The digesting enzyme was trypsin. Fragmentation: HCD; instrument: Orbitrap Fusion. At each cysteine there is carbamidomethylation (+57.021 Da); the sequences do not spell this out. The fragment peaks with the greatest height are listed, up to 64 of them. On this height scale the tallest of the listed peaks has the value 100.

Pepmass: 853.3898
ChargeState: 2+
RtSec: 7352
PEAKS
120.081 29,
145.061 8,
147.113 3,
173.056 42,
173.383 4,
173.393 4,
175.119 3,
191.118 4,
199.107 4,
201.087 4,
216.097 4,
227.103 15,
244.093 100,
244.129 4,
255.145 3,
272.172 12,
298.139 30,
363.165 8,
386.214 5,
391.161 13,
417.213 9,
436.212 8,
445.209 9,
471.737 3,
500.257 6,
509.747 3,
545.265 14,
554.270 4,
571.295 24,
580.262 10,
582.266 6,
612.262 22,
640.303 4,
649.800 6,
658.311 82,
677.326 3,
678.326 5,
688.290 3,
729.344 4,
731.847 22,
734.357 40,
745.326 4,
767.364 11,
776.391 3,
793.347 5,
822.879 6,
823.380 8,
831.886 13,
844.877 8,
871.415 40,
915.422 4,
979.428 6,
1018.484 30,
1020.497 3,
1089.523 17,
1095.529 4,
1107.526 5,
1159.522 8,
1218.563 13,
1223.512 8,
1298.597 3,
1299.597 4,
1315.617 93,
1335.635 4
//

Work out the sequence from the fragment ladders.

Precursor: m/z 853.3898; charge: 2+; neutral mass: 1704.765 Da.

y ions read from the C-terminal end; the starting point is water plus a proton (19.018):
y1 175.119: +156.101 = R
y2 272.172: +97.053 = P
y3 386.214: +114.042 = N
y4 500.257: +114.043 = N
y5 571.295: +71.038 = A
y6 734.357: +163.062 = Y
y7 871.415: +137.058 = H
y8 1018.484: +147.069 = F
y9 1089.523: +71.039 = A
y10 1218.563: +129.040 = E
y11 1315.617: +97.054 = P
Last y ion to whole peptide (MH+): 390.16 = an unresolved gap

b series, read from the N-terminus, starting from a proton (1.007):
b 173.056: +172.049 = a gap (could be D + G, in either order)
b 244.093: +71.037 = A
b 391.161: +147.068 = F
b 688.290: +297.129 = an unresolved gap

From these steps alone: [gap 172.049]AFPEAFHYANNPR.

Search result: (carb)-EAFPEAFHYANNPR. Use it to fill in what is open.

172.049: (carb)-E, 172.048 by calculation
Total: 1704.764 Da calculated, 1704.765 Da from the precursor.

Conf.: very likely, 90%
Peak assignments: immonium F = 120.081 | a1+ = 145.061 | b1+ = 173.056 | y1+ = 175.119 | int PE-CO = 199.107 | int EA = 201.087 | a2+ = 216.097 | int PE = 227.103 | b2+ = 244.093 | y2-NH3+ = 255.145 | y2+ = 272.172 | int PEA = 298.139 | a3+ = 363.165 | y3+ = 386.214 | b3+ = 391.161 | y7++ = 436.212 | int AFPE = 445.209 | y4+ = 500.257 | y8++ = 509.747 | y9++ = 545.265 | y5-NH3+ = 554.270 | y5+ = 571.295 | int PEAFH = 582.266 | y11-NH3++ = 649.800 | y11++ = 658.311 | b6+ = 688.290 | y12++ = 731.847 | y6+ = 734.357 | int PEAFHY = 745.326 | y13++ = 767.364 | p-NH3++ = 844.877 | y7+ = 871.415 | y8+ = 1018.484 | y9+ = 1089.523 | y10+ = 1218.563 | y11-NH3+ = 1298.597 | y11-NH3+ 13C = 1299.597 | y11+ = 1315.617